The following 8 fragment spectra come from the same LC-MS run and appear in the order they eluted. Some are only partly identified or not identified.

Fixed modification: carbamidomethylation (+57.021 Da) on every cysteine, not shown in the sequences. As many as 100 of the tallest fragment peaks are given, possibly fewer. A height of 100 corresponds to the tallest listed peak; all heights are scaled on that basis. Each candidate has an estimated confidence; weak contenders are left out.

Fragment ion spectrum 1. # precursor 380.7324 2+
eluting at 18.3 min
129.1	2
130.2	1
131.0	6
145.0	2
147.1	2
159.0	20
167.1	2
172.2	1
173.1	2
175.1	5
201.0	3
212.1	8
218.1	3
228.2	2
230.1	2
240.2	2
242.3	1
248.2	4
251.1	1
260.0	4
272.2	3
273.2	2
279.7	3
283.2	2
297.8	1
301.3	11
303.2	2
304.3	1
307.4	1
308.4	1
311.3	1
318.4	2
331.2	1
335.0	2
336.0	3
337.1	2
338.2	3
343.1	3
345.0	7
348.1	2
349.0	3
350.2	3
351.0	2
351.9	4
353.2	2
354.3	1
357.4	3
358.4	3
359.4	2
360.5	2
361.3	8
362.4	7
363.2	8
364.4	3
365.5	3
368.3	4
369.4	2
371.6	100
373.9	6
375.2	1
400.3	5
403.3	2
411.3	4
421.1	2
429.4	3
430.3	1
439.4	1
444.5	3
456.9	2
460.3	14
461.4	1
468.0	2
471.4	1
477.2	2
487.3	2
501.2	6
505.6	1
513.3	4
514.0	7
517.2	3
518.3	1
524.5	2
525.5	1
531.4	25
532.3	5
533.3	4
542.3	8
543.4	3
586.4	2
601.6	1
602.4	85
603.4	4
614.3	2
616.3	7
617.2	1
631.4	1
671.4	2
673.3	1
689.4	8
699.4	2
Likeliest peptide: ASAAVITK - 0.99
Modified residues: none; Cleavages seen: 7 of 7; Protein's organism: Mycobacterium tuberculosis
What each peak is: 131.0 [a2]; 147.1 [y1]; 159.0 [b2]; 212.1 [b3-H2O]; 248.2 [y2]; 301.3 [b4]; 361.3 [y3]; 371.6 [p-H2O^2]; 400.3 [b5]; 460.3 [y4]; 461.4 [y4+i]; 531.4 [y5]; 532.3 [y5+i]; 602.4 [y6]; 603.4 [y6+i]; 614.3 [b7]; 689.4 [y7]

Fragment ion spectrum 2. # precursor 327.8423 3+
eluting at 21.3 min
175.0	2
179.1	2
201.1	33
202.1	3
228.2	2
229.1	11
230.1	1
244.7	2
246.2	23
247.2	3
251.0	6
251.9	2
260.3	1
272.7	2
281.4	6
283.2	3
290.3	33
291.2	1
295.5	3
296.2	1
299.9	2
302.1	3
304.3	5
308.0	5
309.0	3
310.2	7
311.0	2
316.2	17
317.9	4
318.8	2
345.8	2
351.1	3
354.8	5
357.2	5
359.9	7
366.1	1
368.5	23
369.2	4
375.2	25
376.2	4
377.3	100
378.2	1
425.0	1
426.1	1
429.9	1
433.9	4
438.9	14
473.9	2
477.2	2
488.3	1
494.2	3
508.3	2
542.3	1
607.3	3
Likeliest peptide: DIHQLEAR - 0.99
Modified residues: none; Cleavages seen: 6 of 7; Protein's organism: Mycobacterium tuberculosis
What each peak is: 175.0 [y1]; 201.1 [a2]; 229.1 [b2]; 244.7 [y4^2]; 246.2 [y2]; 304.3 [b5^2]; 357.2 [y3-H2O]; 368.5 [y6-H2O^2 or b6^2]; 375.2 [y3]; 376.2 [y3+i]; 377.3 [y6^2]; 433.9 [y7^2]; 494.2 [b4]; 607.3 [b5]

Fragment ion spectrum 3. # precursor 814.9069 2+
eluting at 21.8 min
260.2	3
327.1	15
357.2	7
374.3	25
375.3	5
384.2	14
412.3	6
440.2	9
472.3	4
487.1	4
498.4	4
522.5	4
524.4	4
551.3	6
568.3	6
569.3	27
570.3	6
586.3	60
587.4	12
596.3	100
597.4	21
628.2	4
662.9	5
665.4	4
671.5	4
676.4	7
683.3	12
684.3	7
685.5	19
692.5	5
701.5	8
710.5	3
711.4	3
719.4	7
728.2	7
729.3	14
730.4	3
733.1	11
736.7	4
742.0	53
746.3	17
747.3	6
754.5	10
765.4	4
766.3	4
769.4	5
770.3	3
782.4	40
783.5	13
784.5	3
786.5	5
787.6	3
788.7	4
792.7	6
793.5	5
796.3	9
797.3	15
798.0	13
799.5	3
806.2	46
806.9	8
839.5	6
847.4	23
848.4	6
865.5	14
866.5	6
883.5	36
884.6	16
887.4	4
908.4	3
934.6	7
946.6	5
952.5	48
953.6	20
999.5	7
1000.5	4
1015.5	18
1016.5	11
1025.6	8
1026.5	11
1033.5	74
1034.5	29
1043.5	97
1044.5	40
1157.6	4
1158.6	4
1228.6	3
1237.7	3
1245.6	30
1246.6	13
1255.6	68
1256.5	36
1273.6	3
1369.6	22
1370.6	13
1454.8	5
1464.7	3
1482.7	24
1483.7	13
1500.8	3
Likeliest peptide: VGARPDSVTCPDNLK - 0.99
Modified residues: only the fixed ones; Cleavages seen: 10 of 14
What each peak is: 260.2 [y2]; 357.2 [y3-NH3]; 374.3 [y3]; 375.3 [y3+i]; 384.2 [b4]; 472.3 [y4-NH3]; 569.3 [y5-NH3]; 570.3 [y5-NH3+i]; 586.3 [y5]; 587.4 [y5+i]; 596.3 [b6]; 597.4 [b6+i]; 665.4 [b7-H2O]; 683.3 [b7]; 684.3 [b7+i]; 685.5 [b13^2]; 701.5 [y12^2]; 729.3 [y6-NH3]; 730.4 [y6-NH3+i]; 742.0 [b14^2]; 746.3 [y6]; 747.3 [y6+i]; 754.5 [a8]; 782.4 [b8]; 783.5 [b8+i]; 806.2 [p-H2O^2]; 806.9 [p-NH3^2]; 847.4 [y7]; 848.4 [y7+i]; 865.5 [b9-H2O]; 883.5 [b9]; 884.6 [b9+i]; 1015.5 [y9-H2O or a10]; 1025.6 [b10-H2O]; 1026.5 [b10-NH3]; 1033.5 [y9]; 1034.5 [y9+i]; 1043.5 [b10]; 1044.5 [b10+i]; 1228.6 [y11-NH3]; 1237.7 [b12-H2O]; 1245.6 [y11]; 1246.6 [y11+i]; 1255.6 [b12]; 1256.5 [b12+i]; 1369.6 [b13]; 1370.6 [b13+i]; 1464.7 [b14-H2O]; 1482.7 [b14]; 1483.7 [b14+i]

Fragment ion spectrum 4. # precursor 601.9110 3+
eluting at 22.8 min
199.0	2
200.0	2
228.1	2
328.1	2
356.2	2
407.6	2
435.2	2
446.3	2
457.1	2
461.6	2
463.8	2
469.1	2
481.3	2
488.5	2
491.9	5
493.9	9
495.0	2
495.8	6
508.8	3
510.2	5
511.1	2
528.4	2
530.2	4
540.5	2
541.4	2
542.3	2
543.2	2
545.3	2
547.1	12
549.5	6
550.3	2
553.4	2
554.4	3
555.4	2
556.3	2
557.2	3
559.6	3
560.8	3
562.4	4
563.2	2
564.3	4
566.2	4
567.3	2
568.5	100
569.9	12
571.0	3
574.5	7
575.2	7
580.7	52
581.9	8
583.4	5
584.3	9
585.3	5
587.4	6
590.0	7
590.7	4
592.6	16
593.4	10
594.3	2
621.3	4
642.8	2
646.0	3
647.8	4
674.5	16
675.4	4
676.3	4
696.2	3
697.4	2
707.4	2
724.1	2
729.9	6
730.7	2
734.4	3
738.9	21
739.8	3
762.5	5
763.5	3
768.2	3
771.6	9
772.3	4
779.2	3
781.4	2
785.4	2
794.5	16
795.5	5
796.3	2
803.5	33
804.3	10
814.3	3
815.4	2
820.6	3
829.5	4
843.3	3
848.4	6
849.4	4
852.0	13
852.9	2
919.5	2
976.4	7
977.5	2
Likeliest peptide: TPEEGYHFM[Oxidation]ADM[Oxidation]TDK - 0.99
Modified residues: oxidation on M9 and oxidation on M12; Cleavages seen: 9 of 14; Protein's organism: Mycobacterium tuberculosis
What each peak is: 199.0 [b2]; 328.1 [b3]; 510.2 [y4]; 511.1 [y4+i]; 568.5 [y14^3]; 674.5 [y11^2]; 696.2 [y6]; 738.9 [y12^2]; 771.6 [b13^2]; 794.5 [y13-H2O^2]; 803.5 [y13^2]; 814.3 [b7]; 815.4 [b7+i]; 843.3 [y7]; 852.0 [y14^2]

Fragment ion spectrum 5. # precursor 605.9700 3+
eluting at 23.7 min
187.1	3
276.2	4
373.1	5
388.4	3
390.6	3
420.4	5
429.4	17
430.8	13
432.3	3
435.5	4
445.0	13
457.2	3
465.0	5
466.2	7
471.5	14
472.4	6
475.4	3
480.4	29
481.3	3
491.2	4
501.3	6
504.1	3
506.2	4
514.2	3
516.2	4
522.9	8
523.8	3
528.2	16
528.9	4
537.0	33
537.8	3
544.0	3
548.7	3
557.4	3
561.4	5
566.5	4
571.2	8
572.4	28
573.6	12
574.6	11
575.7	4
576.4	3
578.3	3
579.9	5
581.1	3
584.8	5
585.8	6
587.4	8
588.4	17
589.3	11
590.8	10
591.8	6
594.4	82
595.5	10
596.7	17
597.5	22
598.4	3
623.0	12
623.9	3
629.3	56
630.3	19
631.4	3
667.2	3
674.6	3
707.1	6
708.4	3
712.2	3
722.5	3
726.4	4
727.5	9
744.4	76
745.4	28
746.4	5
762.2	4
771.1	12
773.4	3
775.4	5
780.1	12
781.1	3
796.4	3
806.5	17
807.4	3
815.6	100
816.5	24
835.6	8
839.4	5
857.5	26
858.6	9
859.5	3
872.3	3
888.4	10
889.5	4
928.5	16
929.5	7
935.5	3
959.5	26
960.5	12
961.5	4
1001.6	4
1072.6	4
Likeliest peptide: SVADKNCLAIDGPAQEK - 0.99
Modified residues: only the fixed ones; Cleavages seen: 12 of 16
What each peak is: 187.1 [b2]; 276.2 [y2]; 373.1 [b4]; 429.4 [y8^2]; 445.0 [b8^2]; 480.4 [b9^2]; 501.3 [b5]; 537.0 [b10^2]; 572.4 [y5]; 594.4 [b11^2]; 623.0 [b12^2]; 629.3 [y6]; 630.3 [y6+i]; 722.5 [y13^2]; 726.4 [y7-H2O]; 744.4 [y7]; 745.4 [y7+i]; 771.1 [b15^2 or y14-H2O^2]; 775.4 [b7]; 780.1 [y14^2]; 806.5 [y15-H2O^2]; 815.6 [y15^2]; 835.6 [b16^2]; 857.5 [y8]; 858.6 [y8+i]; 888.4 [b8]; 889.5 [b8+i]; 928.5 [y9]; 929.5 [y9+i]; 959.5 [b9]; 960.5 [b9+i]; 1072.6 [b10]

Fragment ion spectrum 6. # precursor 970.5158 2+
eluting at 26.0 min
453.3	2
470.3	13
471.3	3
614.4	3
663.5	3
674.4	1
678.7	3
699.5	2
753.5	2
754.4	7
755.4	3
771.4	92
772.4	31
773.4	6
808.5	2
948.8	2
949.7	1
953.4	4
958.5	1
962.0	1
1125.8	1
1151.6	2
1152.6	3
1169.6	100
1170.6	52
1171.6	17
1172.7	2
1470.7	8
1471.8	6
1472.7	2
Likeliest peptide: RVVDVSDPGGPVTAAVSTGR - 0.60
What each peak is: 453.3 [b4-NH3]; 470.3 [b4]; 471.3 [b4+i]; 753.5 [b7-H2O]; 754.4 [b7-NH3]; 755.4 [b7-NH3+i]; 771.4 [b7]; 772.4 [b7+i]; 1151.6 [y13-H2O]; 1152.6 [y13-NH3]; 1169.6 [y13]; 1170.6 [y13+i]; 1470.7 [y16]; 1471.8 [y16+i]

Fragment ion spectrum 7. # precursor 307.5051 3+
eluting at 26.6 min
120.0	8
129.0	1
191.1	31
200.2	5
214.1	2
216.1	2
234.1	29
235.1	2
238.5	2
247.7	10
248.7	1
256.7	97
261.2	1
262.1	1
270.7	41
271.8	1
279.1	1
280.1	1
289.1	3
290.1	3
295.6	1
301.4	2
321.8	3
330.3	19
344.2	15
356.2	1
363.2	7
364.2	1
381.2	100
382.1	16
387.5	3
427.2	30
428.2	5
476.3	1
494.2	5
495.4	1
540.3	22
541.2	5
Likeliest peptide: FHAALFSK - 0.99
Modified residues: none; Cleavages seen: 3 of 7
What each peak is: 191.1 [y3^2]; 214.1 [b4^2]; 216.1 [y2-H2O]; 234.1 [y2]; 247.7 [y4^2]; 270.7 [b5^2]; 344.2 [b6^2]; 363.2 [y3-H2O]; 364.2 [y3-H2O+i]; 381.2 [y3]; 382.1 [y3+i]; 427.2 [b4]; 428.2 [b4+i]; 494.2 [y4]; 495.4 [y4+i]; 540.3 [b5]; 541.2 [b5+i]

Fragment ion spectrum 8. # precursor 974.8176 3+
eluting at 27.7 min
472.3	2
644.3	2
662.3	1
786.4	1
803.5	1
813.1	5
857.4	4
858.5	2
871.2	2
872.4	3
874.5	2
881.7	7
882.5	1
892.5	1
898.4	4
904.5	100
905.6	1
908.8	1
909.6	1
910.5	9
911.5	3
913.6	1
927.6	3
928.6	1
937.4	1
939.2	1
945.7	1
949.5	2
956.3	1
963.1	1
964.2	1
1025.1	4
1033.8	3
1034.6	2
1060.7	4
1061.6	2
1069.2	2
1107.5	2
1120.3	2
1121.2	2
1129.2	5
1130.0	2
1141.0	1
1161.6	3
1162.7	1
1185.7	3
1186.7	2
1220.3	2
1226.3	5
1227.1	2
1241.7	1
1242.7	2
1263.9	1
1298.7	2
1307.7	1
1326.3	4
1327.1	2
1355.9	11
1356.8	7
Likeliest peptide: LVPSGVLHAATDHPGYAEHIAAAGDAEPR - 0.99
Modified residues: none; Cleavages seen: 9 of 28; Protein's organism: Mycobacterium tuberculosis
What each peak is: 472.3 [y4]; 813.1 [y16^2]; 857.4 [y9]; 858.5 [y9+i]; 874.5 [b9]; 881.7 [y17^2]; 904.5 [y27^3]; 927.6 [b10-H2O]; 928.6 [b10-H2O+i]; 1033.8 [b20^2]; 1129.2 [y22^2]; 1161.6 [b12]; 1162.7 [b12+i]; 1185.7 [y23^2]; 1326.3 [b27^2]; 1355.9 [y27^2]

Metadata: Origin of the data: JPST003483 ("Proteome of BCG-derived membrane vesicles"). The sample analysed here came from Mycobacterium tuberculosis variant bovis BCG. The proteomes of membrane vesicles (extracellular vesicles) from Mycobacterium bovis BCG were compared between two culture conditions: static culture in Sauton's medium, used for vaccine production, and planktonic culture in Mueller-Hinton II broth. Two samples came from each condition. Sample details: strain: BCG; material: membrane vesicles; extract: SDS-PAGE in-gel tryptic digest. Digestion: trypsin. Measured on LTQ Orbitrap Velos Pro. Fragments were measured at unit resolution, so match them within 0.5 m/z.